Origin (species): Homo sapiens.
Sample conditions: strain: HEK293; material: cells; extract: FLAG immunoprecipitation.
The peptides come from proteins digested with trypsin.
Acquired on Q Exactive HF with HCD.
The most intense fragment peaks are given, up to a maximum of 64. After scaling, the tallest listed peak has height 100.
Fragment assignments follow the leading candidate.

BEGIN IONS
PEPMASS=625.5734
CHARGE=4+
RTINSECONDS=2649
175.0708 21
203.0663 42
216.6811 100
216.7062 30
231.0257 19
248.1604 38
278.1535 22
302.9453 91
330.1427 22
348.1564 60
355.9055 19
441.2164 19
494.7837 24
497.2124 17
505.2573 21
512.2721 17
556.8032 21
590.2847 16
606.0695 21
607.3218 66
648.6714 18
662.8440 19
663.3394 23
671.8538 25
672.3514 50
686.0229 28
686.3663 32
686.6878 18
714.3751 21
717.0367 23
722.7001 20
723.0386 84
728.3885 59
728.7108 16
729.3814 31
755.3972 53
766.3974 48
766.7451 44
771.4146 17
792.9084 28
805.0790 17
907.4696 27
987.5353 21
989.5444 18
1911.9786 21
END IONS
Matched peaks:
- 248.16: y2 +TK
- 505.26: y4 +QE
- 755.40: y6 +HL
- 556.80: y9^2+ +TQK
- 607.32: y10^2+ +T
- 671.85: y11^2+ +E
- 728.39: y12^2+ +L
- 792.91: y13^2+ +E
- 907.47: y15^2+ +TQ
- 686.02: y17^3+ +NK
- 728.71: y18^3+ +Q
- 766.40: y19^3+ +L
- 203.07: b2 +SD
- 662.84: y11-H2O^2+
- 663.34: y11-NH3^2+
- 175.07: a2
Suggested sequence: SDLQNKTQELETTQKHLQETK
Estimated probability: 99%
PTMs: none | Formula: C104H175N31O40 | Monoisotopic mass: 2498.2613 Da | Bonds covered: 12 of 20 | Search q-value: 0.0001 | Protein's organism: Homo sapiens | Neutral mass: 2498.264 Da